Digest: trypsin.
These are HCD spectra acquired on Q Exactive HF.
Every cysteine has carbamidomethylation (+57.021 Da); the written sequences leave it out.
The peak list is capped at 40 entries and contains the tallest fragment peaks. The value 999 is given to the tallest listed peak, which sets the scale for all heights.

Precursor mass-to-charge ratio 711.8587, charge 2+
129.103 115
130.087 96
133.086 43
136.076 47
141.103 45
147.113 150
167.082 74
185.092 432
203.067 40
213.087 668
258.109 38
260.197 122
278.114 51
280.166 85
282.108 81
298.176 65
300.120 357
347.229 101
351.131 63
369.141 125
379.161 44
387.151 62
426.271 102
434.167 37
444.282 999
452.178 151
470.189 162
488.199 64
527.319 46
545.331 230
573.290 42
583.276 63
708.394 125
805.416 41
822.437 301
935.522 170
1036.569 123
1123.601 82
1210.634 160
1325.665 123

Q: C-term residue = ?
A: Lysine (K)

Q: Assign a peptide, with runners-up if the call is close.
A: PDSSTINYTPSLK (confidence 99%)

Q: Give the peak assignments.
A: 147.113 (y1), 260.197 (y2), 347.229 (y3), 444.282 (y4), 545.331 (y5), 708.394 (y6), 822.437 (y7), 935.522 (y8), 1036.569 (y9), 1123.601 (y10), 1210.634 (y11), 1325.665 (y12), 213.087 (b2), 300.120 (b3), 387.151 (b4), 488.199 (b5), 129.103 (y1-18), 130.087 (y1-17), 426.271 (y4-18), 527.319 (y5-18), 805.416 (y7-17), 282.108 (b3-18), 369.141 (b4-18), 470.189 (b5-18), 583.276 (b6-18), 185.092 (a2), 203.067 (internal DS), 278.114 (internal NY), 280.166 (internal PSL-18), 298.176 (internal PSL), 379.161 (internal NYT), 136.076 (imm(Y))

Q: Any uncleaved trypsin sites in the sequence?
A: It has none.

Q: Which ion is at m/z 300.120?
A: Identity of m/z 300.120: b3 - the first 3 residues (PDS), charge 1+.